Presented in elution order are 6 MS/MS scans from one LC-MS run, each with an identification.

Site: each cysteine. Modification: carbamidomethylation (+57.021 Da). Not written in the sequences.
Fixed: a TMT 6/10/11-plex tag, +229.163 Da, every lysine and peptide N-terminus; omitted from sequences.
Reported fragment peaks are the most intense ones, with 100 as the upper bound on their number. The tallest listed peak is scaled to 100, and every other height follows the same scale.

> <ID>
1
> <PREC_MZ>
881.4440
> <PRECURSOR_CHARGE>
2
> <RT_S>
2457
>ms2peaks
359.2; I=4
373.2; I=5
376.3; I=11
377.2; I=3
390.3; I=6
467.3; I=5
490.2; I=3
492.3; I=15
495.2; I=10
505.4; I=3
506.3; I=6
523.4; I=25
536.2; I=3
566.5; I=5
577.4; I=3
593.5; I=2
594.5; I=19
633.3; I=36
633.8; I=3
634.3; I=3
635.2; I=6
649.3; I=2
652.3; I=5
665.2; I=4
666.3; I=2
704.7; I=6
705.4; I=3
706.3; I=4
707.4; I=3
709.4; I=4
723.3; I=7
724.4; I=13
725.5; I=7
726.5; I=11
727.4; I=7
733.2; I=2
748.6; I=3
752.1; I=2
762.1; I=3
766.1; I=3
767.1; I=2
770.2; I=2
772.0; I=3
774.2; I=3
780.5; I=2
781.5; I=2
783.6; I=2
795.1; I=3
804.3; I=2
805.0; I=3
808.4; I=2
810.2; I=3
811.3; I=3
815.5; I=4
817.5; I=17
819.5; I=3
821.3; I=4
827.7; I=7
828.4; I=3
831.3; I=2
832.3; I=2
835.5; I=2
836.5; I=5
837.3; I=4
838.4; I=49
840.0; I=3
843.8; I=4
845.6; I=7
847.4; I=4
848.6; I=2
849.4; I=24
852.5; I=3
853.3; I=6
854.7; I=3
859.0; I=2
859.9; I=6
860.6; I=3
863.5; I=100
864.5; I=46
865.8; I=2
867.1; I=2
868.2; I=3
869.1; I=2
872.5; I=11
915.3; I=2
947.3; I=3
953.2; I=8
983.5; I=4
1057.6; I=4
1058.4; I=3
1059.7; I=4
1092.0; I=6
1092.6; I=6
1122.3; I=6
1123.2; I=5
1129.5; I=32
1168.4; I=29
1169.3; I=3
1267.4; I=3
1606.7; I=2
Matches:
* AGHVPYCDPCK, probability 99%
Assigned peaks: 359.2: y1-NH3 | 376.3: y1 | 377.2: y1 iso1 | 467.3: a3 | 495.2: b3 | 594.5: b4 | 633.3: y3 | 836.5: b6-H2O | 872.5: parent-H2O++ | 1129.5: b8 | 1168.4: y7 | 1169.3: y7 iso1

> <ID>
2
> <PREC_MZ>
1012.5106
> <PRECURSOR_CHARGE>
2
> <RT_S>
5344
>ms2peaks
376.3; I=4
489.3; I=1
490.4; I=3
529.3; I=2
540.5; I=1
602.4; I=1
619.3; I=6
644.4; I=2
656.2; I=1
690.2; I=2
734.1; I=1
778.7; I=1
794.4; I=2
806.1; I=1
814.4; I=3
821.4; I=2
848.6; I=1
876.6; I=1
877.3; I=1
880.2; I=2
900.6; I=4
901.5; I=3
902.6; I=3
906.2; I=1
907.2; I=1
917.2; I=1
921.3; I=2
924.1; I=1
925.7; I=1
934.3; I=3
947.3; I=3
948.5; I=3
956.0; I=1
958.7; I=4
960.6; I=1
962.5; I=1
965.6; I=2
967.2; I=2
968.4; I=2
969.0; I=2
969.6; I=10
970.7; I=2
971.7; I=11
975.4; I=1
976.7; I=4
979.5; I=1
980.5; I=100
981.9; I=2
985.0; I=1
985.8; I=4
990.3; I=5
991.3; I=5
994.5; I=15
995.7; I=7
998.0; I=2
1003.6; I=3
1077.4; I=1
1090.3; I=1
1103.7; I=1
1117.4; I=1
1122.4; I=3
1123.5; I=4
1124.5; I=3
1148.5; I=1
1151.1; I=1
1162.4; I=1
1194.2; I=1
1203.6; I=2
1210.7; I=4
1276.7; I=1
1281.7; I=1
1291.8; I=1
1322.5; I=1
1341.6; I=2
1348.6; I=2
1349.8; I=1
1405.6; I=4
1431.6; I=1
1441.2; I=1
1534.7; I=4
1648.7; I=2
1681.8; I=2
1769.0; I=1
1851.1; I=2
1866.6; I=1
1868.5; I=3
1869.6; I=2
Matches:
* LGEM[Oxidation]WNNLSDNEK, probability 90%
Assigned peaks: 376.3: y1 | 619.3: y3 | 821.4: y5 | 934.3: y6 | 948.5: a6 | 976.7: b6 | 1003.6: parent-H2O++ | 1348.6: y9 | 1349.8: y9 iso1 | 1405.6: b10 | 1648.7: b12

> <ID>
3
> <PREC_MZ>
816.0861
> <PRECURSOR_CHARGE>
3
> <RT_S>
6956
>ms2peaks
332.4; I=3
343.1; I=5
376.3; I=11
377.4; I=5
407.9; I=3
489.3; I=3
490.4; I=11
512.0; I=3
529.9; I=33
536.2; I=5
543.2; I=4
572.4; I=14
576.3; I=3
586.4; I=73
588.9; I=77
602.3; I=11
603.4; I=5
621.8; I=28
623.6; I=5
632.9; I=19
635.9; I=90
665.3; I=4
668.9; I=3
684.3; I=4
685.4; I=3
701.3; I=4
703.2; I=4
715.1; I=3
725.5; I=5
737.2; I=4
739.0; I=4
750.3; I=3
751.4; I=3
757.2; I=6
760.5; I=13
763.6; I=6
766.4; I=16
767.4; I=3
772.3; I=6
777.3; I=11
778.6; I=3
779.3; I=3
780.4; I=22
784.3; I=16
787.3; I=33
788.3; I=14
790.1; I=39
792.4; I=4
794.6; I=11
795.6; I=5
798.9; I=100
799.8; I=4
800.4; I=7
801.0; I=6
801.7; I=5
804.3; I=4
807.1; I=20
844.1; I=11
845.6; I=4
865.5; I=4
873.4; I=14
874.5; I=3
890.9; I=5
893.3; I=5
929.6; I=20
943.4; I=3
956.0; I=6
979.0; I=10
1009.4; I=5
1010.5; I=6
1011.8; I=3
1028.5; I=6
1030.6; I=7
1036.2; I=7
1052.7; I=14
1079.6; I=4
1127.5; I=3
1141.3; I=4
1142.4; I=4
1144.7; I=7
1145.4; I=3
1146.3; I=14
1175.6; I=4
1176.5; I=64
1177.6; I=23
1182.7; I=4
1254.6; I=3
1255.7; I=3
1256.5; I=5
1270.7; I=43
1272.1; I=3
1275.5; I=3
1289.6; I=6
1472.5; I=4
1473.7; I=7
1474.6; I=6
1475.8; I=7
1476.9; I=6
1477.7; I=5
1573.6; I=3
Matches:
* YQGHVEDLVPWIDECK, probability 99%
Assigned peaks: 376.3: y1 | 529.9: b7++ | 536.2: y2 | 586.4: b8++ | 588.9: y7++ | 635.9: b9++ | 665.3: y3 | 777.3: b11++ | 780.4: y4 | 943.4: b6 | 956.0: b14++ | 1036.2: b15++ | 1079.6: y6 | 1176.5: y7 | 1177.6: y7 iso1 | 1270.7: b9 | 1275.5: y8

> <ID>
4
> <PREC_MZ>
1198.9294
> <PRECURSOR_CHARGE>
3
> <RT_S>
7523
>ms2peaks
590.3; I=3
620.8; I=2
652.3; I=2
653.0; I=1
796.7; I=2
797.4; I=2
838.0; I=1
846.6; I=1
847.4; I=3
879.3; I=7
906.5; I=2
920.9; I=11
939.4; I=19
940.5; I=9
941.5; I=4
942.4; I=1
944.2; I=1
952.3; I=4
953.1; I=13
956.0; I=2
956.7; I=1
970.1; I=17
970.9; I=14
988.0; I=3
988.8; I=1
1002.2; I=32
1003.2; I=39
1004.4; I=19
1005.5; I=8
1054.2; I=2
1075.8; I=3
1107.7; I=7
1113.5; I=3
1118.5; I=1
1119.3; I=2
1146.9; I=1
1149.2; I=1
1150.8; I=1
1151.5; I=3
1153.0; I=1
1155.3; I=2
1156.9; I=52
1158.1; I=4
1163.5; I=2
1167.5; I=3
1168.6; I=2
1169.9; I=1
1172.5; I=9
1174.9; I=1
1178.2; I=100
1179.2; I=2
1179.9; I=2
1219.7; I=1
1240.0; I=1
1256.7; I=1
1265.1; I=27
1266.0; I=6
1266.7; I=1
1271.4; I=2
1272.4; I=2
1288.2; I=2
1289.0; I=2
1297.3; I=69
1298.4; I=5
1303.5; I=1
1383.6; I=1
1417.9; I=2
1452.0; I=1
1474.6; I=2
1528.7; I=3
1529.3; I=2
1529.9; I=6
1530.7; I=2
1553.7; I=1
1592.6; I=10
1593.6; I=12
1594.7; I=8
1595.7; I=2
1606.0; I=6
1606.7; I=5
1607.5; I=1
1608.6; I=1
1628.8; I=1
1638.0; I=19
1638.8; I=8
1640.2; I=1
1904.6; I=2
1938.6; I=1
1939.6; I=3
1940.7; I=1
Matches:
* SSSGM[Oxidation]PIRIENPNQFVPLYTDPQEVLDM[Oxidation]R, probability 90%
Assigned peaks: 879.3: b14++ | 906.5: y7 | 1002.2: b16++ | 1003.2: y8 | 1004.4: y8 iso1 | 1417.9: b11 | 1592.6: y13 | 1593.6: y13 iso1

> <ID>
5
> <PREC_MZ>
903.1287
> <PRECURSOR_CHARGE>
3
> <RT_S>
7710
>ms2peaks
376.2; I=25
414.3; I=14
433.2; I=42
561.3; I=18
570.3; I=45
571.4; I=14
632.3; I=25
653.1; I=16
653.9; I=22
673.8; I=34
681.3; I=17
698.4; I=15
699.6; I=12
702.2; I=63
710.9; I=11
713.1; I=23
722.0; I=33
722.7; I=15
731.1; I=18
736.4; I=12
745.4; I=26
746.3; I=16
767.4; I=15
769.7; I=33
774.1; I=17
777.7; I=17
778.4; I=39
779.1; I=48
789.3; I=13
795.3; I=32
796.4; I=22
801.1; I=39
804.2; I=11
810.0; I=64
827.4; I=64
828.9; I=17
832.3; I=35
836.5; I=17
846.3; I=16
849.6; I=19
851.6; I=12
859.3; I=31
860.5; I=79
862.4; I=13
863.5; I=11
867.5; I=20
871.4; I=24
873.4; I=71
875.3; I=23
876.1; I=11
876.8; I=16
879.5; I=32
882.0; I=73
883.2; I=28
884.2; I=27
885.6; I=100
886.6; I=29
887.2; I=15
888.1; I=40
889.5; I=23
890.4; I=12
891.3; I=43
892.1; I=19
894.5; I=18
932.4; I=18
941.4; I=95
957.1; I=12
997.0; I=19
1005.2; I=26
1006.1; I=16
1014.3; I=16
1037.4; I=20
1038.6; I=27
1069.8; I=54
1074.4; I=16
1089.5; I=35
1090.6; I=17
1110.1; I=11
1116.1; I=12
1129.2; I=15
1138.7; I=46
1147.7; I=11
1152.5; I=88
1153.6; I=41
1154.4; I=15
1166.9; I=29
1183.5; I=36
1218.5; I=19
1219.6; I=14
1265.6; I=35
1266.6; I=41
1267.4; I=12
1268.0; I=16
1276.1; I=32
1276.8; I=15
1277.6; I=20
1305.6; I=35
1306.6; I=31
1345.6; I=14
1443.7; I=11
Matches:
* LAFAYLEDLHSEFDEQHGK, probability 99%
Assigned peaks: 376.2: y1 | 414.3: b2 or y5++ | 433.2: y2 | 561.3: b3 | 570.3: y3 | 571.4: y3 iso1 | 632.3: b4 | 698.4: y4 | 702.2: b10++ | 722.0: y10++ | 736.4: b11-H2O++ | 745.4: b11++ | 767.4: a5 | 778.4: y11++ | 795.3: b5 | 810.0: b12++ | 827.4: y5 | 941.4: b14++ | 957.1: y14++ | 1038.6: y15++ | 1069.8: b16++ | 1089.5: y7 | 1090.6: y7 iso1 | 1147.7: y17++ | 1152.5: b8 | 1153.6: b8 iso1 | 1183.5: y18++ | 1218.5: y8 | 1219.6: y8 iso1 | 1265.6: b9 | 1305.6: y9 | 1306.6: y9 iso1

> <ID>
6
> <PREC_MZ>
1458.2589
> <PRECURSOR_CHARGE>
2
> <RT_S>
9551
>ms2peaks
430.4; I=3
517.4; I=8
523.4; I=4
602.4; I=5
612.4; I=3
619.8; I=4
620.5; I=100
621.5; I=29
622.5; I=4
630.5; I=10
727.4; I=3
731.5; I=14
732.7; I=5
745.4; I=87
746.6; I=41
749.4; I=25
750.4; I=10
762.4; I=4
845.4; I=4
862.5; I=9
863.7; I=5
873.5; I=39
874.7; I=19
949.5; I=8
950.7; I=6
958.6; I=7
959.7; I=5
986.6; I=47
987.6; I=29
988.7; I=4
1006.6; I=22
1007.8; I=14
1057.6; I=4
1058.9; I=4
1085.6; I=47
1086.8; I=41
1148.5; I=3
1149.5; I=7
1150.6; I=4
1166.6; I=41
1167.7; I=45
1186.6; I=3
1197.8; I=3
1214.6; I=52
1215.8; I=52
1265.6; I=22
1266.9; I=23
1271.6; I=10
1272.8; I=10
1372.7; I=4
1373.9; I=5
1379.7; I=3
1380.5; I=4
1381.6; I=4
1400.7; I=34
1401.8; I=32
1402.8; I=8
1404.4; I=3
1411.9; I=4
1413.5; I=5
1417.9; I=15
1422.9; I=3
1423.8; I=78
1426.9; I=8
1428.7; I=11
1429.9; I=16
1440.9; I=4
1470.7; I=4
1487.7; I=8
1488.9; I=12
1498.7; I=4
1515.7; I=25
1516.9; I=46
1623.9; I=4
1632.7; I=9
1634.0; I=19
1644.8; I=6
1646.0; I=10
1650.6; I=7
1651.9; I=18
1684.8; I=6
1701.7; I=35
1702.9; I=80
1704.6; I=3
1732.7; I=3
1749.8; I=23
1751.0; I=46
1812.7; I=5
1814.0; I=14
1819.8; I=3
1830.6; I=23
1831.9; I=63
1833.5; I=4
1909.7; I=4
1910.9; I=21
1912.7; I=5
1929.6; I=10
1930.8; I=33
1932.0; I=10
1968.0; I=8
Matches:
* ISSLDQLVEGESYVCGSIEPFK, probability 99%
Assigned peaks: 430.4: b2 | 517.4: b3 | 523.4: y2 | 612.4: b4-H2O | 620.5: y3 | 621.5: y3 iso1 | 630.5: b4 | 727.4: b5-H2O | 731.5: y4-H2O | 745.4: b5 | 746.6: b5 iso1 | 749.4: y4 | 750.4: y4 iso1 | 862.5: y5 | 863.7: y5 iso1 | 873.5: b6 | 874.7: b6 iso1 | 949.5: y6 | 958.6: a7 | 986.6: b7 | 987.6: b7 iso1 | 1006.6: y7 | 1007.8: y7 iso1 | 1057.6: a8 | 1085.6: b8 | 1086.8: b8 iso1 | 1148.5: y8-H2O | 1149.5: y8-NH3 | 1150.6: y8-NH3 iso1 | 1166.6: y8 | 1186.6: a9 | 1197.8: b9-NH3 | 1214.6: b9 | 1265.6: y9 | 1271.6: b10 | 1372.7: a11 | 1400.7: b11 | 1401.8: b11 iso1 | 1428.7: y10 | 1470.7: b12-NH3 | 1487.7: b12 | 1498.7: y11-NH3 | 1515.7: y11 | 1632.7: b13-H2O | 1644.8: y12 | 1684.8: y13-NH3 | 1701.7: y13 | 1749.8: b14

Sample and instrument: Sample species: Mus musculus. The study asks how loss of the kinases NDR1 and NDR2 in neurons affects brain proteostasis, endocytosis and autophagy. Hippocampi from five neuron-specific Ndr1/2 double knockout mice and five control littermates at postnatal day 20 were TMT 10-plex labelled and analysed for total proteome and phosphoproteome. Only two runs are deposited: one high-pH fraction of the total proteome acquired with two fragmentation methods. Recorded for this sample: strain: C57BL/6J background; material: hippocampus; time: postnatal day 20; extract: total proteome (phospho-enrichment flow-through), high-pH reversed-phase fraction; tmt mix: 5 control and 5 Ndr1/2 double knockout hippocampi; fraction: high-pH fraction 4. The protease here was trypsin. Precursors were fragmented using CID; instrument: Orbitrap Eclipse. Fragments were measured at unit resolution, so match them within 0.5 m/z.